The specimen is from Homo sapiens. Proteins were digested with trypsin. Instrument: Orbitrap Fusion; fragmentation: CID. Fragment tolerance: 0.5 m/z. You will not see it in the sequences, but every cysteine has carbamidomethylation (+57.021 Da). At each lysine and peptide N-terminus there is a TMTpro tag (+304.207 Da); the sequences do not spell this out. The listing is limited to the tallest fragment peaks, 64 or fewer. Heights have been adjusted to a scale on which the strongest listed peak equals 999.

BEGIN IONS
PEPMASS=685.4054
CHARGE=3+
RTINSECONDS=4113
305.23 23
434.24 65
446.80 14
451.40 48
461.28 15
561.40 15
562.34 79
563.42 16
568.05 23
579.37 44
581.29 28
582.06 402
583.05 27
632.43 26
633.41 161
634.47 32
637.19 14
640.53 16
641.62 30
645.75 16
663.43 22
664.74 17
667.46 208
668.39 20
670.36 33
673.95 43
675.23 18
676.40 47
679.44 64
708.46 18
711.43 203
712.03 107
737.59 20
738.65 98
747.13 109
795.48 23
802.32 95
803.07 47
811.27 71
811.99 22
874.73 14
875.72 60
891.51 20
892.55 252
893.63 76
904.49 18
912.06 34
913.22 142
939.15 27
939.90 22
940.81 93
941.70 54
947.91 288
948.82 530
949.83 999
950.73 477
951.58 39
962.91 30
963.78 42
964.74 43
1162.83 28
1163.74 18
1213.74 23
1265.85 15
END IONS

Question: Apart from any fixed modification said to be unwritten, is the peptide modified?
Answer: No, nothing to report.

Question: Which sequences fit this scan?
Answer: EQAPKPSEQK
Certainty: confident, 99%

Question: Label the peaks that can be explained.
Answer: 582.06 b5++ | 892.55 y5 | 711.43 y7++ | 633.41 b3 | 747.13 y8++ | 738.65 b8++ | 802.32 b9++ or y9-H2O++ | 893.63 y5 13C | 811.27 y9++ | 451.40 y1 | 579.37 y2 | 673.95 b7++ | 634.47 b3 13C | 1162.83 b5 | 795.48 y4 | 1163.74 b5 13C | 708.46 y3

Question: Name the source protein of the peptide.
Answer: Protein PRRC2B (PRRC2B, Q5JSZ5), residues 1716 to 1725.